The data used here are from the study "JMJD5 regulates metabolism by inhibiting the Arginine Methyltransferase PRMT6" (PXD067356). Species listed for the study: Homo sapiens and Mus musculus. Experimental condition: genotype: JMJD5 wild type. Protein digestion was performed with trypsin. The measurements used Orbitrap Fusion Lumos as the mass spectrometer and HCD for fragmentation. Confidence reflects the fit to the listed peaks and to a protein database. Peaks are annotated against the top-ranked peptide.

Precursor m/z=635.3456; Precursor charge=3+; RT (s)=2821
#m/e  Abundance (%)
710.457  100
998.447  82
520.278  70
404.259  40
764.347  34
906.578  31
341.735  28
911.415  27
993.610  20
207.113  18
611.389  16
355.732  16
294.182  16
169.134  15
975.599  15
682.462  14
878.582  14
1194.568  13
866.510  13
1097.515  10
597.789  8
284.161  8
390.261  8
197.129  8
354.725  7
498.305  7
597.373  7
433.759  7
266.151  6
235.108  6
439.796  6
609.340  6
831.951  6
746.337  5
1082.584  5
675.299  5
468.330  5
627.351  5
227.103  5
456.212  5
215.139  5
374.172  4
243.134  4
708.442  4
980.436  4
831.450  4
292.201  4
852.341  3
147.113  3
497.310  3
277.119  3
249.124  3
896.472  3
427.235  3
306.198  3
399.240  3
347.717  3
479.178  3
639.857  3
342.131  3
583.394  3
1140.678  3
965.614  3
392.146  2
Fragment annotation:
710.457,b6
998.447,y8
520.278,y4
404.259,b7^2+
764.347,y6
906.578,b8
911.415,y7
993.610,b9
207.113,int(SF-28)
611.389,b5
355.732,b6^2+
294.182,y2
169.134,int(VP-28)
975.599,b9-18
682.462,a6
878.582,a8
1194.568,y10
1097.515,y9
597.789,y10^2+
284.161,int(PVS)
197.129,int(VP)
498.305,b4
266.151,int(PVS-18)
235.108,int(SF)
831.951,y14^2+ 13C
746.337,y6-18
675.299,int(PVSFED)
468.330,int(VRLV)
227.103,int(PE)
456.212,y7^2+
215.139,a2
374.172,int(PEF)
243.134,b2
980.436,y8-18
831.450,y14^2+
147.113,y1
497.310,b9^2+
277.119,int(FE)
249.124,int(FE-28)
306.198,b5^2+
479.178,int(SFED)
342.131,int(EDP)
583.394,a5
1140.678,b10
965.614,a9
392.146,int(FED)
Interpretation: LEVRLVPVSFEDPEFK
Confidence in the match: very high, 99%
Lower-ranked matches: -
Mods: none | Formula: C89H138N20O26 | Calculated mass: 1903.0091 Da | Matched intensity: 85% | Protein: Isoform ATE1-2 of Arginyl-tRNA--protein transferase 1 (ATE1, O95260-2) | Species: Homo sapiens | Precursor neutral mass: 1903.015 Da | Order taken from the database: L1-E2, V3-R4, E11-D12, P13-E14